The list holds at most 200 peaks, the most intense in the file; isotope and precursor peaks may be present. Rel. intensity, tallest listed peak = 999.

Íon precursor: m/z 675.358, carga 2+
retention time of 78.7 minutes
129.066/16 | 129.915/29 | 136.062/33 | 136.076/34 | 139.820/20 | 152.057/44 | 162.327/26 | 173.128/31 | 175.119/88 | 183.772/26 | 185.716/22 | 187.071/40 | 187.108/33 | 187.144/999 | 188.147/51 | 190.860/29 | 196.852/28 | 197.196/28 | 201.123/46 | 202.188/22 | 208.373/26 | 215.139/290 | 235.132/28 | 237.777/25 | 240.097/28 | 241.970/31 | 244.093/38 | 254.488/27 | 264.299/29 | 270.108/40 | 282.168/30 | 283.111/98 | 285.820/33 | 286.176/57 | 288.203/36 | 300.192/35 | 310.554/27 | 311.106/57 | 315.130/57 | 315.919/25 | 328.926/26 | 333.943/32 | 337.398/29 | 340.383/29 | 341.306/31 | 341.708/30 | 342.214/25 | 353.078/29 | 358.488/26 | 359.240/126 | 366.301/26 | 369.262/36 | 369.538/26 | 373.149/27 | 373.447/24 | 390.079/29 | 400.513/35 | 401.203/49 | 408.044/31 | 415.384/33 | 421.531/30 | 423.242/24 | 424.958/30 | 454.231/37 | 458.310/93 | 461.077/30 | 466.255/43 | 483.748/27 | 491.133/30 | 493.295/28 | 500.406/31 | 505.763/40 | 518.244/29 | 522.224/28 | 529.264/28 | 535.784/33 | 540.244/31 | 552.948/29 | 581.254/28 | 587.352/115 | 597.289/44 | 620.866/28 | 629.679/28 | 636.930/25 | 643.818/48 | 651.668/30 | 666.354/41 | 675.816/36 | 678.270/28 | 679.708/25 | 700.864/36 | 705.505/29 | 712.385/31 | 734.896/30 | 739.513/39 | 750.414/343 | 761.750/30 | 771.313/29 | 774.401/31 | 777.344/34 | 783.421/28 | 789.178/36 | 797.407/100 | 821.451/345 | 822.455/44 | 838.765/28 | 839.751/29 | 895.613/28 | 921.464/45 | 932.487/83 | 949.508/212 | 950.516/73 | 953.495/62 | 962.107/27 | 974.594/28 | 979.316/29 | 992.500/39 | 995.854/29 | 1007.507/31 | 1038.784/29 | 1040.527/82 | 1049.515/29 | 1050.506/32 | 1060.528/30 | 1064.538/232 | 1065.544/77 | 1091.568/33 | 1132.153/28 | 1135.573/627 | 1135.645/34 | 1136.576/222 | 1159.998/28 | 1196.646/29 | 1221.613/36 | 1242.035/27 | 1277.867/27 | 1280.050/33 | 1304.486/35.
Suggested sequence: TIADQAYEVALR
Assignment confidence: confident
PTMs: none; Matched intensity: 55%; Backbone bonds with an ion: 10 of 11; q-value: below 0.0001; Source protein: AAA+ ATPase domain-containing protein (CHLRE_17g720050v5, A8J6C7)
Interpreted peaks:
ion	m/z
imm Y	136.076
y1	175.119
internal-AD	187.071
a2	187.144
a2 isotope	188.147
b2	215.139
internal-DQ	244.093
b3	286.176
y2	288.203
internal-ADQ	315.130
y3-17	342.214
y3	359.240
b4	401.203
y4	458.310
y8-18^2+	466.255
b5	529.264
y5	587.352
precursor-18^2+	666.354
y6	750.414
y7	821.451
y7 isotope	822.455
y8-17	932.487
y8	949.508
y8 isotope	950.516
y9	1064.538
y9 isotope	1065.544
y10	1135.573
y10 isotope	1136.576
Probable co-eluting peptide: M[Oxidation]YSGVSLDSFTK (2+), giving b2 311.106, y5 597.289, y7 797.407, y9 953.495, y10 1040.527

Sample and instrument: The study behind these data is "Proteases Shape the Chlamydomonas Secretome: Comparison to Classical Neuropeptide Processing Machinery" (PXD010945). The sample material stems from Chlamydomonas reinhardtii. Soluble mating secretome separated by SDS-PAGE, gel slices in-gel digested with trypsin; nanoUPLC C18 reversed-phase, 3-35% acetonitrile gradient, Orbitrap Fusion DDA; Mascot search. The peptides result from digestion with trypsin. The mass spectrometer used for acquisition was Orbitrap Fusion.